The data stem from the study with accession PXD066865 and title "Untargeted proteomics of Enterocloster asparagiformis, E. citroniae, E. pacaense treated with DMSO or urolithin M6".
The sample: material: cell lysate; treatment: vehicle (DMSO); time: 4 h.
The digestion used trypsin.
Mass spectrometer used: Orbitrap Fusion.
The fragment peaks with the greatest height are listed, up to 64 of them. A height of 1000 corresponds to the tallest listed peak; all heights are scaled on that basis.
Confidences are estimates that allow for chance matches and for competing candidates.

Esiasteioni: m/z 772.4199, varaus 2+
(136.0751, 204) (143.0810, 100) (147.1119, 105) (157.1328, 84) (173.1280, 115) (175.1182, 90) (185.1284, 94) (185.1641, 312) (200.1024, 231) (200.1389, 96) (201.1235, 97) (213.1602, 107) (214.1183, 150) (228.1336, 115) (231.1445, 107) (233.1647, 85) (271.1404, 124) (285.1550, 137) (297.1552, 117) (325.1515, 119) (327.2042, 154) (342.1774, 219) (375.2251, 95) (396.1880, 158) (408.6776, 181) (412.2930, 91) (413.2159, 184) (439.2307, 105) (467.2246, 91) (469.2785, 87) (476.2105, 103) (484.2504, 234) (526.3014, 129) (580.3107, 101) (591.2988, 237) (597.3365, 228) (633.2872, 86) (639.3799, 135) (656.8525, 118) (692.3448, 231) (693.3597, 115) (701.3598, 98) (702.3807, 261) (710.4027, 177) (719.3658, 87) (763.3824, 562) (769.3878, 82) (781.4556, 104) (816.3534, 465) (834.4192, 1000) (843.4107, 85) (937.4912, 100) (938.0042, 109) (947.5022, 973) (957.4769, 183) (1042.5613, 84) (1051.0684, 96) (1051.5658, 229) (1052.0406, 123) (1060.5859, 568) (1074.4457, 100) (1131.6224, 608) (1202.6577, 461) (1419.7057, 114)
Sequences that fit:
#1 AAAQAALLAATSEIDK, 99%
Modified residues: none; Elemental formula: C66H114N18O24; Error: -0.1 ppm; Intensity explained: 58%; Cleavages seen: 12 of 15; Measured neutral mass: 1542.825 Da; Order taken from the database: S12-E13, I14-D15
Assigned peaks:
| m/z | ion |
|---|---|
| 834.42 | y8 |
| 947.50 | y9 |
| 1131.62 | y11 |
| 1060.59 | y10 |
| 763.38 | y7 |
| 1202.66 | y12 |
| 591.30 | y5 |
| 484.25 | b6 |
| 692.34 | y6 |
| 200.10 | internal-AQ |
| 597.34 | b7 |
| 342.18 | b4 |
| 413.22 | b5 |
| 396.19 | b5-NH3 |
| 214.12 | b3 |
| 271.14 | internal-AAQ |
| 325.15 | b4-NH3 |
| 656.85 | y13-H2O++ |
| 147.11 | y1 |
| 781.46 | b9 |
| 580.31 | b7-NH3 |
| 143.08 | b2 |
| 375.23 | y3 |
| 185.13 | internal-AL |
| 467.22 | b6-NH3 |
| 157.13 | internal-AL-CO |